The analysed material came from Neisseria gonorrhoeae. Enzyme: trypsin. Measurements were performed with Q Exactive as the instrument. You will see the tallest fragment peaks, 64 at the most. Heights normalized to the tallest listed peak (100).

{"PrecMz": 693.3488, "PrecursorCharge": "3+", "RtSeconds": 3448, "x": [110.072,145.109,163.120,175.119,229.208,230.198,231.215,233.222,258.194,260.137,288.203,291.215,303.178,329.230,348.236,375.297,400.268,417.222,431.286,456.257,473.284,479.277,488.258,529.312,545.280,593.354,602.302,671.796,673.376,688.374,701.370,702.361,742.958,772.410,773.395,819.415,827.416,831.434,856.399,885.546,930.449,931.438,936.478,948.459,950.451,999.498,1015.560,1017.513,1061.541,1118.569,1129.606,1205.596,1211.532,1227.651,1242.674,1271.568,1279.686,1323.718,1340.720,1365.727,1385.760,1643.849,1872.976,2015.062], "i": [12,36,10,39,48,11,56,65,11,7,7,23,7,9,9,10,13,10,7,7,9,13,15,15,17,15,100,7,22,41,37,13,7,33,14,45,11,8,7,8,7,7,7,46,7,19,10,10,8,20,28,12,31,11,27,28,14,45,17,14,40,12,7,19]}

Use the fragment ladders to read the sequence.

Given a precursor m/z of 693.3488 and a charge of 3+, the neutral mass equals 2077.025 Da.

In the y series, reading runs from the C-terminus and begins at water plus a proton (19.018):
y1 175.119: +156.101 = R
y2 288.203: +113.084 = L/I
y4 473.284: +185.081 = a gap, perhaps A + N, or G + Q
y6 688.374: +215.090 = a gap, perhaps N + T, or Q + S
y7 819.415: +131.041 = M
y8 948.459: +129.044 = E
y9 1061.541: +113.082 = L/I
y10 1118.569: +57.028 = G
y11 1205.596: +87.027 = S
The whole peptide (MH+) lies 872.44 above the last y ion, matching residues not identified by this step

Reading the b ions from the N-terminus, with a proton (1.007) as the start:
b2 303.178: +302.171 = a gap, perhaps A + S, or G + T, after taking off the terminal +144.10
b3 417.222: +114.044 = N
b4 488.258: +71.036 = A
b5 545.280: +57.022 = G
b6 602.302: +57.022 = G
b7 701.370: +99.068 = V
b8 772.410: +71.040 = A
b(n) 1017.513: +245.103 = a gap, perhaps M + N

From b 772.410, y 1205.596 and the neutral mass: 101.03 = T

Combined: (302.171 Da)NAGGVATSGLEM(215.090 Da)(185.081 Da)LR. These steps give only the mass of each gap. Any L could be I.

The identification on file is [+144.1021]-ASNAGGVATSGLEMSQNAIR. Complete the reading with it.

[+144.1021]-AS accounts for the 302.171 gap (calc. 302.171).
SQ accounts for the 215.090 gap (calc. 215.091).
NA accounts for the 185.081 gap (calc. 185.080).
Peptide mass: 2077.034 Da (calculated).

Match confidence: 99%
Peak labels: 175.12: y1; 288.20: y2; 473.28: y4; 688.37: y6; 819.42: y7; 948.46: y8; 1061.54: y9; 1118.57: y10; 1205.60: y11; 303.18: b2; 417.22: b3; 488.26: b4; 545.28: b5; 602.30: b6; 701.37: b7; 772.41: b8; 1017.51: b11; 456.26: y4-NH3; 930.45: y8-H2O; 931.44: y8-NH3; 999.50: b11-H2O; 673.38: a7; 145.11: tag ion